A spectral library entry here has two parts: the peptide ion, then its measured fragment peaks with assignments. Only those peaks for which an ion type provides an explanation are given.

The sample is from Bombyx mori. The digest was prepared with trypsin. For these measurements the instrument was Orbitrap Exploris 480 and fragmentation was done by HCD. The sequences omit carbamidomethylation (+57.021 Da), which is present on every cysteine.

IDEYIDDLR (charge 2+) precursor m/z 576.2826
136.08	56	Y immonium
175.12	32	y1
201.12	41	a2
229.12	56	b2
288.20	100	y2
358.16	23	b3
403.23	23	y3
408.14	7	int DEY
518.26	26	y4
631.34	41	y5
794.41	40	y6
905.44	10	y7-H2O
923.45	47	y7
1038.48	68	y8
P(correct): 0.99

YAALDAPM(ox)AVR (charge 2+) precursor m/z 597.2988
136.08	98	Y immonium
157.13	20	int AL-CO
158.09	9	y1-NH3
175.12	99	y1
185.13	10	int AL
201.12	14	int LD-CO
207.11	81	a2
229.12	17	int LD
235.11	100	b2
288.14	6	b3-H2O
295.16	5	y5^2
300.16	13	int ALD
306.15	56	b3
525.32	26	y5-CH4SO
589.31	37	y5
660.35	35	y6
711.38	53	y7-CH4SO
775.38	52	y7
824.47	25	y8-CH4SO
888.47	22	y8
895.50	49	y9-CH4SO
959.50	23	y9
966.54	13	y10-CH4SO
1030.53	8	y10
P(correct): 0.90

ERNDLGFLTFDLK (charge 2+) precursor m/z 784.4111
221.13	4	int TF-CO
235.11	7	int FD-CO
242.19	8	y2-H2O
249.12	5	int TF
260.20	56	y2
263.10	5	int FD
269.13	7	b2-NH3
364.15	18	int TFD
375.22	14	y3
514.77	6	b9-H2O^2
515.22	21	b4
522.29	11	y4
523.77	6	b9^2
623.34	11	y5
628.30	8	b5
685.33	9	b6
719.89	7	y12^2
736.43	5	y6
775.41	14	precursor-H2O^2
804.40	6	a7
832.40	30	b7
917.48	11	a8
940.52	7	y8
945.48	33	b8
1018.53	11	a9
1028.52	13	b9-H2O
1046.53	17	b9
1053.60	7	y9
1193.60	8	b10
1282.69	4	y11
1290.62	5	b11-H2O
1291.63	6	b11-H2O 13C
1308.62	100	b11
1421.71	13	b12
P(correct): 0.99

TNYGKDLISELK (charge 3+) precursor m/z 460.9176
147.11	100	y1
199.07	8	b2-NH3
216.10	17	b2
242.19	11	y2-H2O
260.20	79	y2
371.23	8	y3-H2O
389.24	48	y3
476.27	41	y4
583.33	7	y10^2
589.36	13	y5
702.44	7	y6
775.37	9	b7-NH3
817.47	22	y7
1002.59	9	y9
P(correct): 0.99